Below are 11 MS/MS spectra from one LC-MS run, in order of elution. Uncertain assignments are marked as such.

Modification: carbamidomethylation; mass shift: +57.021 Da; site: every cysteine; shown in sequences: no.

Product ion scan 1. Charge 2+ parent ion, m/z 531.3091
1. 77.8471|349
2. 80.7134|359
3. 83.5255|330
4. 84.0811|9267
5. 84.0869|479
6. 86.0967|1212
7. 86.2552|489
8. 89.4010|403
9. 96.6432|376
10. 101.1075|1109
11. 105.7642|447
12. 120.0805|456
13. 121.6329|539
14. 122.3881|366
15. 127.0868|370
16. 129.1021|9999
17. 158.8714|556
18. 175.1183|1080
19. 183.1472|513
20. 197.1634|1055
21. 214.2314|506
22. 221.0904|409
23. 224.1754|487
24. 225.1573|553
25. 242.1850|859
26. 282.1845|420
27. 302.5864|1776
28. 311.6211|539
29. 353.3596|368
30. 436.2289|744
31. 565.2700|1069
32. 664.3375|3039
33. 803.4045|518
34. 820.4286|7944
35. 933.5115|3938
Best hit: KLGVVEFNR
Estimated confidence: 0.99
Mods: none
Error: +0.7 ppm
Matched intensity: 61%
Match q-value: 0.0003
Protein: Acetoacetate decarboxylase (ASPBRDRAFT_666359, A0A1L9U340)
Residues: 117-125
Assigned peaks:
y1	175.1183
y3	436.2289
y4	565.2700
y5	664.3375
y7	820.4286
y8	933.5115
b2	242.1850
y7-NH3	803.4045
b2-H2O	224.1754
b2-NH3	225.1573
a1	101.1075
Imm-K-NH3	84.0811
Imm-L/I	86.0967
Imm-F	120.0805

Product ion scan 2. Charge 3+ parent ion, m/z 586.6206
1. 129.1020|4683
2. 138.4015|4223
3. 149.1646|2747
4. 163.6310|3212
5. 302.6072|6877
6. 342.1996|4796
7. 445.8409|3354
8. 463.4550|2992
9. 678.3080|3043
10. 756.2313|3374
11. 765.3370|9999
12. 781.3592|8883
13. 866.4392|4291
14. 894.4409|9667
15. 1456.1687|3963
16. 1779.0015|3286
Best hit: RFEAYGGLVSGTEESR
Estimated confidence: 0.90
Mods: none
Error: +1.1 ppm
Matched intensity: 40%
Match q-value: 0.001
Protein: Trehalase (ASPBRDRAFT_120012, A0A1L9US54)
Residues: 580-595
Assigned peaks:
y6	678.3080
y7	765.3370
b7	781.3592
b8	894.4409

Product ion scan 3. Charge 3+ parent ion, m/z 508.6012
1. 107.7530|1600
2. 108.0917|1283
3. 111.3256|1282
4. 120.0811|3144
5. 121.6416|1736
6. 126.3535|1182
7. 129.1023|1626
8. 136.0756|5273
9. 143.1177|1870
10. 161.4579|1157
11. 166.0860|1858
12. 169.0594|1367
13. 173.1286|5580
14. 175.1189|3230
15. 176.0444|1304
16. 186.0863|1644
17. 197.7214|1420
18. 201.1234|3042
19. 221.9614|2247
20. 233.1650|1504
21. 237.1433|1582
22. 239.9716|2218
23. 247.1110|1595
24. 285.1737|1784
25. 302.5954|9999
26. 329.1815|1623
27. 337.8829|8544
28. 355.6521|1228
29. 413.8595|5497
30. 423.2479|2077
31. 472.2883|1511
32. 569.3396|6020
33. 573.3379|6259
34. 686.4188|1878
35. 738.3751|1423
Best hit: VM(ox)PSPIEGQPPSLR
Estimated confidence: 0.90
Mods: oxidation on M2
Error: +0.3 ppm
Matched intensity: 15%
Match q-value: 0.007
Protein: Acetoacetate decarboxylase (ASPBRDRAFT_666359, A0A1L9U340)
Residues: 177-190
Assigned peaks:
y1	175.1189
y4	472.2883
y5	569.3396
y5 2+	285.1737
b2	247.1110

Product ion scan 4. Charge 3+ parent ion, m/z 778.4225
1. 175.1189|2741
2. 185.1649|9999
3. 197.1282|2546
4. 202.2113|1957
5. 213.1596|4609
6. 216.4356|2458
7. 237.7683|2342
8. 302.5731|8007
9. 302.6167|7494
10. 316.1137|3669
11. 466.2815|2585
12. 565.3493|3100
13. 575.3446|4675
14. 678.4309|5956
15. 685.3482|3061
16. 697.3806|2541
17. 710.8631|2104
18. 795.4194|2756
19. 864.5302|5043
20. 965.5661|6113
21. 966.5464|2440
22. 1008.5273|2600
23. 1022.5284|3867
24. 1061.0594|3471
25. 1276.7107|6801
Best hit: IVDEALKQCPDVTSVLVYKR
Estimated confidence: 0.90
Mods: only the fixed ones
Error: -0.2 ppm
Matched intensity: 53%
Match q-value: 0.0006
Protein: Acetyl-coenzyme A synthetase (ASPBRDRAFT_43884, A0A1L9UH34)
Residues: 221-240
Assigned peaks:
y1	175.1189
y3	466.2815
y4	565.3493
y5	678.4309
y7	864.5302
y8	965.5661
y11	1276.7107
y18 2+	1061.0594
b2	213.1596
a2	185.1649
internal DEA	316.1137

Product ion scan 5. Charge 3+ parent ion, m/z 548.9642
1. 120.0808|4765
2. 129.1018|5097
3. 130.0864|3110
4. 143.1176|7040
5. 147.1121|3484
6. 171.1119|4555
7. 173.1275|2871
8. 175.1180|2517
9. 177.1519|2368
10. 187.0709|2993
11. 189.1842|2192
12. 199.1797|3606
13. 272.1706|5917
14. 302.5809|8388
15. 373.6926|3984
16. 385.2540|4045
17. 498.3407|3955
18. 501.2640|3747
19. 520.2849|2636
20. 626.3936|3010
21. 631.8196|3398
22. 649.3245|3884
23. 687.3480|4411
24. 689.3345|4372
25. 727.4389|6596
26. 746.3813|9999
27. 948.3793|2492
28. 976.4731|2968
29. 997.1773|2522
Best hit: KVVDNMIVPEFTPR
Estimated confidence: 0.90
Mods: none
Error: +0.2 ppm
Matched intensity: 32%
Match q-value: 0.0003
Protein: Glutathione S-transferase omega-like 2 (ASPBRDRAFT_59296, A0A1L9U5A7)
Residues: 757-770
Assigned peaks:
y1	175.1180
y2	272.1706
y4	520.2849
y5	649.3245
y6	746.3813
y6 2+	373.6926
b6	687.3480
Imm-F	120.0808
Probably mixed in: EGALTQILPR (2+, m/z 549.32): b2 187.0709, y3 385.2540, y4 498.3407, y5 626.3936, y6 727.4389

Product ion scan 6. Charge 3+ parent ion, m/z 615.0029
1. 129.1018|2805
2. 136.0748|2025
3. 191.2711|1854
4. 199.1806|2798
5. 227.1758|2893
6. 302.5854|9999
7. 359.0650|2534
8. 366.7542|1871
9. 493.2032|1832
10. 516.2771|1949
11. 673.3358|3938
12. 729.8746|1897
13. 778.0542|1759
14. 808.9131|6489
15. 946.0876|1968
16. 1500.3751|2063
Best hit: LIASLGAADISERLEER
Estimated confidence: 0.90
Mods: none
Error: +1.2 ppm
Matched intensity: 41%
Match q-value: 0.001
Protein: Uncharacterized protein (ASPBRDRAFT_401909, A0A1L9UX75)
Residues: 806-822
Assigned peaks:
y8 2+	516.2771
y12 2+	673.3358
y13 2+	729.8746
y15 2+	808.9131
b2	227.1758
a2	199.1806

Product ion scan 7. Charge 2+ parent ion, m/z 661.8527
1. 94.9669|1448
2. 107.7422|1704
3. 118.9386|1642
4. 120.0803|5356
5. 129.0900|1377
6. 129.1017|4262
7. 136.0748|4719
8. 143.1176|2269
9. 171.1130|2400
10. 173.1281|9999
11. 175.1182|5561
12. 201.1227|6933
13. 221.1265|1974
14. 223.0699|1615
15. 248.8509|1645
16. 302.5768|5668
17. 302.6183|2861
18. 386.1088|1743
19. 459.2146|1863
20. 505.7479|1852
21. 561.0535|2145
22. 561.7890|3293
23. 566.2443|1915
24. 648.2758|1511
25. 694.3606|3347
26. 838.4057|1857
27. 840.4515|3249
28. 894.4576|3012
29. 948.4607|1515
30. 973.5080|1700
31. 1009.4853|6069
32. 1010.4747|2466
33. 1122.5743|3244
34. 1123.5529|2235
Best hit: SLLDSIKEFDR
Estimated confidence: 0.99
Mods: none
Error: +2.3 ppm
Matched intensity: 45%
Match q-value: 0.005
Protein: Oleate hydratase (ASPBRDRAFT_133809, A0A1L9U9A2)
Residues: 98-108
Assigned peaks:
y1	175.1182
y5	694.3606
y7	894.4576
y8	1009.4853
y9	1122.5743
y9 2+	561.7890
b2	201.1227
a2	173.1281
Imm-F	120.0803

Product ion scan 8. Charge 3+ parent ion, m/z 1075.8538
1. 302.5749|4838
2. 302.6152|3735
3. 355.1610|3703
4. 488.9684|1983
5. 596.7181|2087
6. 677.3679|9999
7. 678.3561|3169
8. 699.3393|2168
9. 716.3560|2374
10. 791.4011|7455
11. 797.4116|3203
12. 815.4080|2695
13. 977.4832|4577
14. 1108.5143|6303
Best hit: EVTPSSTIPLTASDGVTTNM(ox)VMWNPTFQGK
Estimated confidence: 0.60
Next best: another sequence or form - 0.40
Assigned peaks:
y6	677.3679
y7	791.4011
y8	977.4832
y9	1108.5143
b8	815.4080
b8-H2O	797.4116

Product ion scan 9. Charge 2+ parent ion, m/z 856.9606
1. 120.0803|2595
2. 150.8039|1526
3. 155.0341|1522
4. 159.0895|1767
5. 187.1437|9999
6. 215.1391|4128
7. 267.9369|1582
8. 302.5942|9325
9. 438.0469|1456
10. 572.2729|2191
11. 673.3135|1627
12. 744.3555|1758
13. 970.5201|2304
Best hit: TIESVNVIIATYFDK
Estimated confidence: 0.90
Mods: none
Error: +2.0 ppm
Matched intensity: 59%
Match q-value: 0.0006
Protein: Elongation factor 2 (ASPBRDRAFT_400991, A0A1L9UWY7)
Residues: 170-184
Assigned peaks:
y4	572.2729
y5	673.3135
y6	744.3555
y8	970.5201
b2	215.1391
a2	187.1437
Imm-F	120.0803

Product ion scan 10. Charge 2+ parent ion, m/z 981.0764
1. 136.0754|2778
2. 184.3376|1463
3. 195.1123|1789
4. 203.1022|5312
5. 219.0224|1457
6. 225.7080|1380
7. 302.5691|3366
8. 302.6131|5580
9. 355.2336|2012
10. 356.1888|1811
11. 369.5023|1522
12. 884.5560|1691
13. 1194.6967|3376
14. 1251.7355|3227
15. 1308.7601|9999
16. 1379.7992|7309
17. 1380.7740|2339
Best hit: ILQNLAGGPNVVALLDVVR
Estimated confidence: 0.90
Mods: none
Error: -4.4 ppm
Matched intensity: 43%
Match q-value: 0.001
Protein: Casein kinase II subunit alpha (ASPBRDRAFT_30035, A0A1L9UIW5)
Residues: 77-95
Assigned peaks:
y8	884.5560
y12	1251.7355
y13	1308.7601
y14	1379.7992
b3	355.2336

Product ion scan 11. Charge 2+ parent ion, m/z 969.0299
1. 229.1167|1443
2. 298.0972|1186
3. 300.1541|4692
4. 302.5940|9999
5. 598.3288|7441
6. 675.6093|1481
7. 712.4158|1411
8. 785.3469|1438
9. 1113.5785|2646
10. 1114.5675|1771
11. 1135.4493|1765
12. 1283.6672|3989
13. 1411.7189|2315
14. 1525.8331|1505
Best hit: IDALLQAVDTWIPTPQR
Estimated confidence: 0.90
Mods: none
Error: +1.8 ppm
Matched intensity: 46%
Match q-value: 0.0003
Protein: Elongation factor Tu (ASPBRDRAFT_122169, A0A1L9UQ07)
Residues: 231-247
Assigned peaks:
y5	598.3288
y11	1283.6672
y12	1411.7189
b2	229.1167
b3	300.1541

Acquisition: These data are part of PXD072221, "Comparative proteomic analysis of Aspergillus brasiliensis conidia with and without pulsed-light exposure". In terms of species, the sample is from Aspergillus brasiliensis CBS 101740. Digestion protease: trypsin. Instrument = Q Exactive HF.